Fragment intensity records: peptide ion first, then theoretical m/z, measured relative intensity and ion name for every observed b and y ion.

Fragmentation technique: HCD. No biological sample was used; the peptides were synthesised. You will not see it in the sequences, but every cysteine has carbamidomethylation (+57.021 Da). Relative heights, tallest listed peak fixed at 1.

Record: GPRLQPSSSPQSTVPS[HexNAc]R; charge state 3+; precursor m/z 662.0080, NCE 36
```
155.081 0.10 "b2"
175.119 0.55 "y1"
311.183 0.35 "b3"
368.709 0.08 "b7 2+"
412.225 0.07 "b8 2+"
424.267 0.20 "b4"
552.325 1.00 "b5"
568.296 0.09 "b11 2+"
661.352 0.28 "y4"
662.336 0.47 "b13 2+"
736.410 0.19 "b7"
823.442 0.22 "b8"
849.431 0.24 "y6"
910.474 0.98 "b9"
1074.543 0.52 "y8"
1222.617 0.06 "b12"
1422.734 0.39 "b14"
```

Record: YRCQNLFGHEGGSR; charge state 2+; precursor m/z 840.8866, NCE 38
```
175.119 0.38 "y1"
320.172 0.35 "b2"
376.194 1.00 "y4"
480.202 0.16 "b3"
505.237 0.24 "y5"
681.304 0.20 "y12 2+"
699.317 0.55 "y7"
722.304 0.22 "b5"
846.385 0.48 "y8"
959.469 0.33 "y9"
982.456 0.25 "b7"
1039.478 0.77 "b8"
1073.512 0.34 "y10"
1176.537 0.31 "b9"
1201.571 0.19 "y11"
1361.602 0.34 "y12"
1362.601 0.18 "b11"
```

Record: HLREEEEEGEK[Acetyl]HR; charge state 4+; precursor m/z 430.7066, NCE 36
```
156.593 0.31 "y2 2+"
175.119 0.86 "y1"
204.129 0.06 "b3 2+"
241.645 0.34 "y3 2+"
251.150 0.20 "b2"
268.651 0.06 "b4 2+"
306.167 0.02 "y4 2+"
312.178 1.00 "y2"
333.172 0.26 "b5 2+"
334.677 0.13 "y5 2+"
397.693 0.62 "b6 2+"
407.251 0.03 "b3"
462.215 0.79 "b7 2+"
482.283 0.69 "y3"
515.902 0.02 "b12 3+"
526.736 0.32 "b8 2+"
536.294 0.05 "b4"
555.247 0.25 "b9 2+"
611.326 0.17 "y4"
619.768 0.07 "b10 2+"
665.337 0.13 "b5"
668.347 0.32 "y5"
794.379 0.25 "b6"
797.390 0.10 "y6"
923.422 0.19 "b7"
926.433 0.01 "y7"
1052.464 0.04 "b8"
1109.486 0.10 "b9"
1238.528 0.04 "b10"
```

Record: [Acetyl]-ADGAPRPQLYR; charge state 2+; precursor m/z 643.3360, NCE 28
```
175.119 0.13 "y1"
229.082 0.03 "b2"
286.103 0.16 "b3"
357.140 0.04 "b4"
465.269 0.04 "y7 2+"
529.299 1.00 "y9 2+"
586.812 0.01 "y10 2+"
610.294 0.03 "b6"
676.378 0.08 "y5"
835.406 0.02 "b8"
948.490 0.03 "b9"
1111.553 0.06 "b10"
```

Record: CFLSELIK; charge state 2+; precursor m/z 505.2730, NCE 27
```
147.113 0.18 "y1"
260.197 0.10 "y2"
295.181 0.02 "y5 2+"
308.106 0.34 "b2"
351.723 0.02 "y6 2+"
373.281 0.06 "y3"
421.190 0.11 "b3"
425.258 0.01 "y7 2+"
502.324 0.05 "y4"
589.356 0.49 "y5"
637.265 0.03 "b5"
702.440 1.00 "y6"
750.349 0.04 "b6"
849.508 0.17 "y7"
```

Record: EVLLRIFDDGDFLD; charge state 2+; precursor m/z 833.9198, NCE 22
```
229.118 0.13 "b2"
247.129 0.79 "y2"
342.202 0.14 "b3"
394.197 0.17 "y3"
611.388 0.11 "b5"
637.325 0.63 "b11 2+"
681.273 0.08 "y6"
710.859 1.00 "b12 2+"
724.472 0.15 "b6"
767.401 0.42 "b13 2+"
796.300 0.16 "y7"
871.540 0.38 "b7"
943.368 0.10 "y8"
986.567 0.19 "b8"
1101.594 0.10 "b9"
1212.553 0.08 "y10"
1273.642 0.66 "b11"
1420.711 0.71 "b12"
```